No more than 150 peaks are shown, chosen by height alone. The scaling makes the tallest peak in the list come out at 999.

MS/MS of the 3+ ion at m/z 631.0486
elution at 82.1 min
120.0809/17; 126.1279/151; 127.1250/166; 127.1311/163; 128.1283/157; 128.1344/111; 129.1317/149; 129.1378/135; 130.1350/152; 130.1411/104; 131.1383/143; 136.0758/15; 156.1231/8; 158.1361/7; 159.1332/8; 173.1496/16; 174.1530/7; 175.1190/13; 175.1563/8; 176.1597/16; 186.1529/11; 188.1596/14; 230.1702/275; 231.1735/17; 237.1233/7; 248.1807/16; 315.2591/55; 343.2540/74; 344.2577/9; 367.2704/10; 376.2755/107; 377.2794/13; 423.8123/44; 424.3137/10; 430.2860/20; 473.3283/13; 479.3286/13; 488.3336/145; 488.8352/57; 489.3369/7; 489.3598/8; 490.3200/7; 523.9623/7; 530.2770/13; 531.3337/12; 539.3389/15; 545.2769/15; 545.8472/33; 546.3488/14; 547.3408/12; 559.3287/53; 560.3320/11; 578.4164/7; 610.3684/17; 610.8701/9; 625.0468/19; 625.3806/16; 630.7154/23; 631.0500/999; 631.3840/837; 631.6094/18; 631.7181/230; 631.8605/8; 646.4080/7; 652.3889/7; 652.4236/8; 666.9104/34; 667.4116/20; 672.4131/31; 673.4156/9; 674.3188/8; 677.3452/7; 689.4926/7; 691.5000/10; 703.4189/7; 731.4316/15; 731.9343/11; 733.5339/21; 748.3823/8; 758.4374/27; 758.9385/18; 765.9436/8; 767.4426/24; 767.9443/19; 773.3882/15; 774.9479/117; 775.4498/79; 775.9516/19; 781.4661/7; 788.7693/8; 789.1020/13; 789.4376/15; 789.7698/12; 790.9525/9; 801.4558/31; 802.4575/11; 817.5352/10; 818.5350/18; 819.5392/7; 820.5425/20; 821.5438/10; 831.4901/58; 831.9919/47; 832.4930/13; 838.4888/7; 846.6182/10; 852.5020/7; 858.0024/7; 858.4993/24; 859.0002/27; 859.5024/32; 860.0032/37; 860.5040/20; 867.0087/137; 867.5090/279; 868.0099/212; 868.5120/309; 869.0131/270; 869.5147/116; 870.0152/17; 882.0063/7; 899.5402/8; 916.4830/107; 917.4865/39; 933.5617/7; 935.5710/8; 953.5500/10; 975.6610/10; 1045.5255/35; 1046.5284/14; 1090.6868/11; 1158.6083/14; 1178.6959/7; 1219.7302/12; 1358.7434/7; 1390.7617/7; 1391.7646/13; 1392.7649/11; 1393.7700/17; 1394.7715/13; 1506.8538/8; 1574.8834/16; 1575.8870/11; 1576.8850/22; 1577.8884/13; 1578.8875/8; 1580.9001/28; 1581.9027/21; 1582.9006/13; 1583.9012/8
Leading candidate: [+229.1629]-ISELEDELK[+229.1629]K[+229.1629]
Posterior probability: 99%
Close rivals: none close
Modifications: a TMT 6/10/11-plex tag on the N-terminus, a TMT 6/10/11-plex tag on K9 and a TMT 6/10/11-plex tag on K10; Explained intensity: 68%; Bonds covered: 9 of 9; Species: Drosophila melanogaster; Neutral mass: 1890.124 Da; Order not fixed by the main ion series: none
Assigned peaks: 376.2755 is y1; 733.5339 is y2; 367.2704 is y2^2; 846.6182 is y3; 423.8123 is y3^2; 975.6610 is y4; 488.3336 is y4^2; 1090.6868 is y5; 545.8472 is y5^2; 1219.7302 is y6; 610.3684 is y6^2; 666.9104 is y7^2; 731.4316 is y8^2; 774.9479 is y9^2; 343.2540 is b1; 430.2860 is b2; 559.3287 is b3; 672.4131 is b4; 801.4558 is b5; 916.4830 is b6; 1045.5255 is b7; 1158.6083 is b8; 758.4374 is b9^2; 479.3286 is y4-H2O^2; 765.9436 is y9-H2O^2; 315.2591 is a1; 531.3337 is a3; 625.0468 is prec-H2O^3; 631.0500 is prec^3; 230.1702 is cleaved tag; 126.1279 is reporter; 127.1250 is reporter; 127.1311 is reporter; 128.1283 is reporter; 128.1344 is reporter; 129.1317 is reporter; 129.1378 is reporter; 130.1350 is reporter; 130.1411 is reporter; 131.1383 is reporter; 231.1735 is cleaved tag isotope; 344.2577 is b1 isotope; 377.2794 is y1 isotope; 424.3137 is y3^2 isotope; 488.8352 is y4^2 isotope; 489.3369 is y4^2 2nd isotope; 546.3488 is y5^2 isotope; 560.3320 is b3 isotope; 610.8701 is y6^2 isotope; 625.3806 is prec-H2O^3 isotope; 631.3840 is prec^3 isotope; 631.7181 is prec^3 2nd isotope; 667.4116 is y7^2 isotope; 673.4156 is b4 isotope; 731.9343 is y8^2 isotope; 758.9385 is b9^2 isotope; 775.4498 is y9^2 isotope; 775.9516 is y9^2 2nd isotope; 802.4575 is b5 isotope; 917.4865 is b6 isotope; 1046.5284 is b7 isotope

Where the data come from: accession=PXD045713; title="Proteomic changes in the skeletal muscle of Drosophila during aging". The analysed material came from Drosophila melanogaster. Conditions of this sample: run type: fraction series; strain: w1118; material: thorax (skeletal muscle), male; mixed conditions: age 1 week and 8 weeks; fraction: 12. Digestion enzyme: trypsin. Spectra were acquired by HCD fragmentation; the instrument was Orbitrap Fusion.